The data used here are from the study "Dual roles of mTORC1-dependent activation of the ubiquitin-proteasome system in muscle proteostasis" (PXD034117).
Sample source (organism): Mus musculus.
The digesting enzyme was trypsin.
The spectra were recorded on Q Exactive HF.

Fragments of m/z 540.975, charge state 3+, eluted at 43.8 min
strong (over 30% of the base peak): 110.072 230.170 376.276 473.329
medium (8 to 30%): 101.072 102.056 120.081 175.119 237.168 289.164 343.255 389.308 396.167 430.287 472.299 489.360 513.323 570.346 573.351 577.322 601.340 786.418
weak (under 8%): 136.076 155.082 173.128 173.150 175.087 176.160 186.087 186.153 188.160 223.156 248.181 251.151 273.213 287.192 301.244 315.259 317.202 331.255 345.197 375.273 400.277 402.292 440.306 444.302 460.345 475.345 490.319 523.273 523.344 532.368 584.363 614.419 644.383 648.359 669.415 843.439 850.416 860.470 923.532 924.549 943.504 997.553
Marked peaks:
mz,ion
101.072,imm. Q
230.170,tag ion
237.168,y2++
317.202,b1
376.276,y1
402.292,a2
430.287,b2
473.329,y2
513.323,b3-CH4SO
577.322,b3
584.363,b4-CH4SO
648.359,b4
786.418,b6-CH4SO
843.439,b7-CH4SO
850.416,b6
Shortlist:
* [TMT6plex]-SLM[Oxidation]ASDGQLPK[TMT6plex]: almost certain, 99%
Theoretical neutral mass: 1619.8958 Da; Share of listed intensity explained: 48%; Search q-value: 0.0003; From protein: Sarcospan (Sspn, Q62147); Stretches of unproven order: S5-D6, G7-L9